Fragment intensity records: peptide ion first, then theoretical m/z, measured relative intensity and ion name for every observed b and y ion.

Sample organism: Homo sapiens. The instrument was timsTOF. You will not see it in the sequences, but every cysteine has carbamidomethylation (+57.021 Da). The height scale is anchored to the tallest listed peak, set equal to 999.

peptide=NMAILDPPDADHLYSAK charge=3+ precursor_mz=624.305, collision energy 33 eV
246.091 363 <b2>
317.128 74 <b3>
417.211 495 <y7^2+>
558.770 958 <y10^2+>
581.329 380 <y5>
607.296 627 <y11^2+>
664.810 528 <y12^2+>
721.352 999 <y13^2+>
833.415 371 <y7>
904.452 710 <y8>
1019.479 388 <y9>
1116.532 173 <y10>
1213.585 380 <y11>

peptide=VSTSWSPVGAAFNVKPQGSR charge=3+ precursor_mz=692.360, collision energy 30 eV
375.187 486 <b4>
544.284 267 <y5>
552.301 636 <y10^2+>
561.267 556 <b5>
665.865 305 <y13^2+>
672.379 272 <y6>
714.391 999 <y14^2+>
757.907 353 <y15^2+>
771.447 118 <y7>
850.947 347 <y16^2+>
885.490 465 <y8>
894.463 230 <y17^2+>
944.987 358 <y18^2+>
988.503 491 <y19^2+>
1231.654 299 <y12>

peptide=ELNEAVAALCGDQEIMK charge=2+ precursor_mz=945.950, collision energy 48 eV
557.257 887 <b5>
648.339 355 <y5>
656.325 215 <b6>
727.362 205 <b7>
763.365 84 <y6>
798.399 495 <b8>
820.387 327 <y7>
980.418 999 <y8>
1093.502 700 <y9>
1164.539 327 <y10>
1235.576 299 <y11>
1334.644 504 <y12>
1405.681 560 <y13>
1648.767 93 <y15>

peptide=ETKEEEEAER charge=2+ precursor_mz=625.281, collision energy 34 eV
304.162 459 <y2>
488.235 291 <b4>
504.241 232 <y4>
617.278 317 <b5>
633.284 253 <y5>
746.320 257 <b6>
762.326 999 <y6>
875.363 339 <b7>
891.369 403 <y7>
1019.464 403 <y8>

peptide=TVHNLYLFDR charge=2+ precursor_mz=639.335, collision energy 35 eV
338.182 668 <b3>
437.214 399 <y3>
452.225 314 <b4>
550.298 51 <y4>
565.309 281 <b5>
713.362 668 <y5>
826.446 359 <y6>
940.489 999 <y7>
1077.548 180 <y8>
1176.616 303 <y9>

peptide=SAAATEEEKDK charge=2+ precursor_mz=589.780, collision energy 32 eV
262.140 791 <y2>
390.235 139 <y3>
519.277 694 <y4>
777.362 486 <y6>
878.410 583 <y7>
1020.484 999 <y9>

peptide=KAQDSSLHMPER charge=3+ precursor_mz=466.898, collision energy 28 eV
401.214 475 <y3>
434.220 244 <b8^2+>
435.219 497 <y7^2+>
478.735 375 <y8^2+>
530.257 398 <b5>
532.255 999 <y4>
536.248 276 <y9^2+>
600.277 362 <y10^2+>
617.289 185 <b6>
635.796 298 <y11^2+>
669.314 389 <y5>
730.373 226 <b7>
782.398 271 <y6>
869.430 312 <y7>
956.462 298 <y8>
1071.489 244 <y9>

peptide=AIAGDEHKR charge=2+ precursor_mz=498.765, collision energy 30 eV
440.273 400 <y3>
569.315 553 <y4>
684.342 300 <y5>
741.364 613 <y6>
812.401 999 <y7>
822.410 360 <b8>

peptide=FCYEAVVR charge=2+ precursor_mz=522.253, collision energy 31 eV
274.187 175 <y2>
308.106 169 <b2>
373.256 694 <y3>
444.293 325 <y4>
471.170 305 <b3>
573.336 293 <y5>
736.399 999 <y6>
869.386 191 <b7>
896.429 159 <y7>

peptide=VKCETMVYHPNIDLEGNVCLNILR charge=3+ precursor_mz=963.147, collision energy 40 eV
401.287 168 <y3>
515.330 747 <y4>
517.244 625 <b4>
788.445 442 <y6>
870.459 267 <y15^2+>
915.432 313 <b15^2+>
1000.964 259 <b17^2+>
1001.556 999 <y8>
1020.520 747 <y17^2+>
1058.578 465 <y9>
1187.620 770 <y10>
1300.704 214 <y11>
1330.635 427 <y22^2+>

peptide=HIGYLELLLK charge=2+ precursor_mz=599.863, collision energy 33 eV
308.172 531 <b3>
471.235 104 <b4>
486.365 489 <y4>
584.319 864 <b5>
615.408 343 <y5>
713.362 697 <b6>
728.492 697 <y6>
826.446 999 <b7>
939.530 739 <b8>
948.576 572 <y8>
1052.614 926 <b9>
1061.661 593 <y9>

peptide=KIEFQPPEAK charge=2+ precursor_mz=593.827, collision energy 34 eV
518.297 216 <b4>
541.298 708 <y5>
646.356 462 <b5>
669.357 67 <y6>
743.409 619 <b6>
816.425 522 <y7>
840.461 581 <b7>
945.468 999 <y8>
969.504 216 <b8>
1058.552 432 <y9>